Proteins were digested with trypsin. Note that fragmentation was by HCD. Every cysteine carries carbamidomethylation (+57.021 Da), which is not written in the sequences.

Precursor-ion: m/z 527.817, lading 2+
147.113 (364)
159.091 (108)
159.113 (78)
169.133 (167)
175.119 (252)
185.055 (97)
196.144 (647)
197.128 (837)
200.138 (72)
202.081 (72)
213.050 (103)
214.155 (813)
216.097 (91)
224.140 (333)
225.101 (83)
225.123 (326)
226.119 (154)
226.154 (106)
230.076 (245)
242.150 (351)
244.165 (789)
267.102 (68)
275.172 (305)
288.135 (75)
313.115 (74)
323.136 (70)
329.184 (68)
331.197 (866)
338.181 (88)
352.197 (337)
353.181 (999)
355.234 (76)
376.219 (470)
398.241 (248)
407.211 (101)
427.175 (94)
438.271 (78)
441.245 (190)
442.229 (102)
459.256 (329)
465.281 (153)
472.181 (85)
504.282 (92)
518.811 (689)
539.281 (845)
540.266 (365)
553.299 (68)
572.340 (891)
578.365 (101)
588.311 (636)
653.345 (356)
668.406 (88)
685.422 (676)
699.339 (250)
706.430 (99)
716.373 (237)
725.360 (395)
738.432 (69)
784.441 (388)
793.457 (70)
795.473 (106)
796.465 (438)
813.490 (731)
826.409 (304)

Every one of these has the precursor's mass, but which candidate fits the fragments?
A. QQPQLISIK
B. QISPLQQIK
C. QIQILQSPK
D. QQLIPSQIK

Candidate C, QIQILQSPK.

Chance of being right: 99%
Fragment assignments: 147.113 y1; 244.165 y2; 331.197 y3; 459.256 y4; 572.340 y5; 685.422 y6; 813.490 y7; 242.150 b2; 226.154 y2-H2O; 441.245 y4-H2O; 442.229 y4-NH3; 795.473 y7-H2O; 398.241 y7-H2O^2; 224.140 b2-H2O; 225.123 b2-NH3; 352.197 b3-H2O; 353.181 b3-NH3; 465.281 b4-H2O; 578.365 b5-H2O; 706.430 b6-H2O; 793.457 b7-H2O; 214.155 a2; 518.811 p-H2O^2; 216.097 internal QS; 329.184 internal LQS; 355.234 internal IQI
Another precursor seems to contribute: DNTWYTGAK/2 at m/z 528.24, with 230.076 b2; 275.172 y3; 376.219 y4; 539.281 y5; 725.360 y6; 826.409 y7